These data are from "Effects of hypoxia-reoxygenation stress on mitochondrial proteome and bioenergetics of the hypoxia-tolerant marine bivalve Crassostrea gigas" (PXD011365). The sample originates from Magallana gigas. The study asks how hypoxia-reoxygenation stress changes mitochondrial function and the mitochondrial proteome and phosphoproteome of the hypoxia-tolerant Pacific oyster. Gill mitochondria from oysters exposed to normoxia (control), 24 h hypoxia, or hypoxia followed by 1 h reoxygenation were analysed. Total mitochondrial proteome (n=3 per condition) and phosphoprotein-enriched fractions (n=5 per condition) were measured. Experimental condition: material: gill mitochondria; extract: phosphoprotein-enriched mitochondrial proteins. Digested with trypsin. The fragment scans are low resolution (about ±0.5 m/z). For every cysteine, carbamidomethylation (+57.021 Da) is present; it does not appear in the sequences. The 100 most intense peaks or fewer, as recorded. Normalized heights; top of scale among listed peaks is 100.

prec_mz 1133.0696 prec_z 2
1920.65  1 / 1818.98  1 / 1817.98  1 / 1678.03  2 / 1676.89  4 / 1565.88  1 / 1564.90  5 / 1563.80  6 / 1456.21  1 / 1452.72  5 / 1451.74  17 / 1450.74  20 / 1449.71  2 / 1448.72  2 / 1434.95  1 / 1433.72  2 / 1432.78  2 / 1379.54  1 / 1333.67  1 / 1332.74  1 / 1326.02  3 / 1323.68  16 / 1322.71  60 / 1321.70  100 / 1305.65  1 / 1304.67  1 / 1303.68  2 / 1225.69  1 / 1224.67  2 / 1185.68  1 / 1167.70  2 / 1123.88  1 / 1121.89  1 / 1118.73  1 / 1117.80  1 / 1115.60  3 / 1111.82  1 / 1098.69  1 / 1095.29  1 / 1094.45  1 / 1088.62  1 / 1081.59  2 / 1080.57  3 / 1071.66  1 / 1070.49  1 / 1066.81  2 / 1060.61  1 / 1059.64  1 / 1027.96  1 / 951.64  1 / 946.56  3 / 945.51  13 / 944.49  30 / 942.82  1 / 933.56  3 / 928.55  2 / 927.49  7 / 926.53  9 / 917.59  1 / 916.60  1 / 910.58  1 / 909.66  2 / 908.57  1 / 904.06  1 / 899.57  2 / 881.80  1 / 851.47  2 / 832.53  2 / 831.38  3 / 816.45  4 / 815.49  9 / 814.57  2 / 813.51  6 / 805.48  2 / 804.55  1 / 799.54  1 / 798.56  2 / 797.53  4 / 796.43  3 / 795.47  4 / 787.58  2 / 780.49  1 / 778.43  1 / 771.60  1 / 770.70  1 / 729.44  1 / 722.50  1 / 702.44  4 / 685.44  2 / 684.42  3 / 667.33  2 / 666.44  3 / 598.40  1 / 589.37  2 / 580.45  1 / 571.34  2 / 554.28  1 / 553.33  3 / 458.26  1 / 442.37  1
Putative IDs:
1. MSQLELLEPGSFEENLTISK (99%)
Chemical formula: C99H161N23O35S
Calculated mass: 2264.1246 Da
Intensity explained: 66%
Backbone bonds with an ion: 5 of 19
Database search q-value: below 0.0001
Marked peaks:
m/z 1321.70: y12
m/z 1322.71: y12 13C
m/z 944.49: b8
m/z 1450.74: y13
m/z 1451.74: y13 13C
m/z 945.51: b8 13C
m/z 926.53: b8-H2O
m/z 815.49: b7
m/z 1563.80: y14
m/z 1564.90: y14 13C
m/z 1676.89: y15
m/z 702.44: b6
m/z 816.45: b7 13C
m/z 797.53: b7-H2O
m/z 684.42: b6-H2O
m/z 933.56: y8
m/z 1678.03: y15 13C
m/z 1432.78: y13-H2O
m/z 1303.68: y12-H2O